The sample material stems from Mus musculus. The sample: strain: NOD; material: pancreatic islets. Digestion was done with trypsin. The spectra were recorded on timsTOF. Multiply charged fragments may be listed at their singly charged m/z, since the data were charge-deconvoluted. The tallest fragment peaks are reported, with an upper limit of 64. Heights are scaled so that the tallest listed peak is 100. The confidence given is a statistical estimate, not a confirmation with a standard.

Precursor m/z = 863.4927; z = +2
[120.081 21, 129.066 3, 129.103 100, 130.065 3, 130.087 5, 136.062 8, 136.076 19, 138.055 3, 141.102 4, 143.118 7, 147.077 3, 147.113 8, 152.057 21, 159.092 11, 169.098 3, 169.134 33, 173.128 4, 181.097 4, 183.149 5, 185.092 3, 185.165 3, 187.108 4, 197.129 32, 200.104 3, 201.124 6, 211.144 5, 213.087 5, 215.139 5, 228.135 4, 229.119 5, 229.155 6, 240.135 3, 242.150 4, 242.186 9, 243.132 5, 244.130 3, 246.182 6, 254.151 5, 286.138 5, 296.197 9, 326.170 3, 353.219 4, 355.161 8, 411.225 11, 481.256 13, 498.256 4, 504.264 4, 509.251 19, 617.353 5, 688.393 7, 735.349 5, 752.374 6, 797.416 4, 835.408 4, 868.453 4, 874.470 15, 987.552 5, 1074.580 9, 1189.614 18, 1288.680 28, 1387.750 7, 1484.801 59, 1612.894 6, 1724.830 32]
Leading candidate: IKPVVDSLWALEEVK
Estimated confidence: 0.99
Theoretical neutral mass: 1724.9713 Da
Precursor error: -0.2 ppm
Intensity explained: 49%
Backbone bonds with an ion: 13 of 14
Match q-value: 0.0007
Stretches of unproven order: none
Assignments: 129.103 = y1-H2O | 1484.801 = y13 | 1288.680 = y11 | 1189.614 = y10 | 874.470 = y7 | 159.092 = imm. W | 411.225 = int PVVD | 1074.580 = y9 | 296.197 = int PVV | 242.186 = b2 | 147.113 = y1 | 1387.750 = y12 | 688.393 = y6 | 229.155 = y2-NH3 | 1612.894 = y14 | 246.182 = y2 | 987.552 = y8 | 617.353 = y5 | 130.087 = y1-NH3 | 504.264 = y4 | 498.256 = int PVVDS